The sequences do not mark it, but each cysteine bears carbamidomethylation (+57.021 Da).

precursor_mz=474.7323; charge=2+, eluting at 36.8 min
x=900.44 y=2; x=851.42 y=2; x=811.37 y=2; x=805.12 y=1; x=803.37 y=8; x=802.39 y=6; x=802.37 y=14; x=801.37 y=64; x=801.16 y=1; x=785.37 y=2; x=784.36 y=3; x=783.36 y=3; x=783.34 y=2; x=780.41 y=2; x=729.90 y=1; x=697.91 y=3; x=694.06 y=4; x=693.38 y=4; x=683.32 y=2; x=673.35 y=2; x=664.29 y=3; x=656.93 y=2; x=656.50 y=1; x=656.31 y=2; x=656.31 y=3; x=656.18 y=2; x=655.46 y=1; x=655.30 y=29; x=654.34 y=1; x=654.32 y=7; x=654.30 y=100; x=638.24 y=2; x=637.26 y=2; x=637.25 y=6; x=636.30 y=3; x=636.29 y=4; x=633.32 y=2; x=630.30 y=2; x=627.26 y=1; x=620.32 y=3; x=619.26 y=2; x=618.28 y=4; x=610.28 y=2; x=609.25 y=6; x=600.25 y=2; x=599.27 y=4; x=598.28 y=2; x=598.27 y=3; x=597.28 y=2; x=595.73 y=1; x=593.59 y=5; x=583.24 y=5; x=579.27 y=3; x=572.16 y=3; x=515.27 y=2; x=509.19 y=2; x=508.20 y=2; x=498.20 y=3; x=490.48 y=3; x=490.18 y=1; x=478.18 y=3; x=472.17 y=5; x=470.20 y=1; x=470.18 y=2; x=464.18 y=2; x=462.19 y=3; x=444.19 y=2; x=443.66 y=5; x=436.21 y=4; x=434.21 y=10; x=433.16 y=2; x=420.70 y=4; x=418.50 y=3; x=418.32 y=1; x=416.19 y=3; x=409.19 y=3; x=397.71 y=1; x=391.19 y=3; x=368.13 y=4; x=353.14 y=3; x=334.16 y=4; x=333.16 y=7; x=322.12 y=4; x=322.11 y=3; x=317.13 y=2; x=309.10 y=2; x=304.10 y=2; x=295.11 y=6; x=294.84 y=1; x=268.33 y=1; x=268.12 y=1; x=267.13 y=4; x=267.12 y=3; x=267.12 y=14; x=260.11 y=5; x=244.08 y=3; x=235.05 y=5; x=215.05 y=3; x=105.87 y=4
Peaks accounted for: y2 = 333.16; y3 = 434.21; y5 = 654.30; y6 = 801.37; b2 = 295.11; b6 = 802.37; y3-H2O = 416.19; y4-H2O = 579.27; y5-H2O = 636.29; y5-NH3 = 637.25; y6-H2O = 783.36; b5-H2O = 598.27; a2 = 267.12
ID: FFGYTWK (prob. 99%)
Molecular formula: C50H61N9O10; Calculated monoisotopic mass: 947.4541 Da; Matched intensity: 47%; Bonds covered: 5 of 6; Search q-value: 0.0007; Protein match: Photosystem II CP43 reaction center protein (psbC, P05700); Order not fixed by the main ion series: G3-Y4

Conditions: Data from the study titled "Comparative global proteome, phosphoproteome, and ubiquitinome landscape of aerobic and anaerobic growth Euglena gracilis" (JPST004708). Source organism: Euglena gracilis. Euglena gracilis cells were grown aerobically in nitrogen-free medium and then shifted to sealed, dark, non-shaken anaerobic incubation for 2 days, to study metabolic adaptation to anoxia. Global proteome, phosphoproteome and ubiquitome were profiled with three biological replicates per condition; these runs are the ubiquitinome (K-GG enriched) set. Sample conditions: strain: NIES-48; material: cells; treatment: aerobic; medium: nitrogen-free modified Cramer-Myers medium pH 3.5; extract: K-epsilon-GG ubiquitin remnant peptide enrichment; method: timsTOF HT, 60 min gradient, DDA. The proteins had been digested by trypsin. Expect fragment mass errors of up to 0.5 m/z.